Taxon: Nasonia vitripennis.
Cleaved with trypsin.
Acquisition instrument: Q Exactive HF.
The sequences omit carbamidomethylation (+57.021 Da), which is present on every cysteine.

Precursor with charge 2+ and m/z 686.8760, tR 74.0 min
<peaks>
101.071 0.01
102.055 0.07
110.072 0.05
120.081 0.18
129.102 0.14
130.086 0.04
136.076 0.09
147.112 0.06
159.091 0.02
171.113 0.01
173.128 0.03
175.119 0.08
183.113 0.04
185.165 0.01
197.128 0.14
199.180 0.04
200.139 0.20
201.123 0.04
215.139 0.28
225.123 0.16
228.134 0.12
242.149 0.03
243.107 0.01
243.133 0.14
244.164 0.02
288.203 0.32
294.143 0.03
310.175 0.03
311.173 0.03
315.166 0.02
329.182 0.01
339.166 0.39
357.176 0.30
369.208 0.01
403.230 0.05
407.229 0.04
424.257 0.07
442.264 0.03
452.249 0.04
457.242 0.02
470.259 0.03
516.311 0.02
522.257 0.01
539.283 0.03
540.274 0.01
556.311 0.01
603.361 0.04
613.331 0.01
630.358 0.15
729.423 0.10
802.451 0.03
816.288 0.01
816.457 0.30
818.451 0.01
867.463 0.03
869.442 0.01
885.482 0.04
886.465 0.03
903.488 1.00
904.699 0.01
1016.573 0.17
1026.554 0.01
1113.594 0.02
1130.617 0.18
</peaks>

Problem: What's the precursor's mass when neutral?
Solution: Using (m/z − 1.00728) × 2, the mass is 1371.737 Da.

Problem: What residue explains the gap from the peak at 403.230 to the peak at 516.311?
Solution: The step is 113.081; leucine or isoleucine (L/I) has residue mass 113.084 and matches it.

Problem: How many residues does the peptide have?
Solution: 12 residues.

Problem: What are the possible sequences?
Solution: ELNISSVNLDLR
Match confidence: very strong, 99%

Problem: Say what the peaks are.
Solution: 175.119 [y1 +R]; 288.203 [y2 +L]; 403.230 [y3 +D]; 516.311 [y4 +L]; 630.358 [y5 +N]; 729.423 [y6 +V]; 816.457 [y7 +S]; 903.488 [y8 +S]; 452.249 [y8++]; 1016.573 [y9 +I]; 1130.617 [y10 +N]; 243.133 [b2 +EL]; 357.176 [b3 +N]; 470.259 [b4 +I]; 613.331 [y5-NH3]; 885.482 [y8-H2O]; 886.465 [y8-NH3]; 1113.594 [y10-NH3]; 225.123 [b2-H2O]; 339.166 [b3-H2O]; 539.283 [b5-H2O]; 102.055 [a1]; 215.139 [a2]; 329.182 [a3]; 442.264 [a4]; 173.128 [IS-CO internal]; 183.113 [IS-H2O internal]; 200.139 [LN-CO internal]; 201.123 [IS internal]; 228.134 [LN internal]; 315.166 [NIS internal]

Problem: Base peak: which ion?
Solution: The ion at m/z 903.488 is y8, corresponding to the last 8 residues (SSVNLDLR), charge 1+.

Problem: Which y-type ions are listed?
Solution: y1, y2, y3, y4, y5, y6, y7, y8, y9 and y10.

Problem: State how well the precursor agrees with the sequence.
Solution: Computed m/z 686.8752, giving +1.2 ppm error.

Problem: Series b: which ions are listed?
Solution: b2, b3 and b4.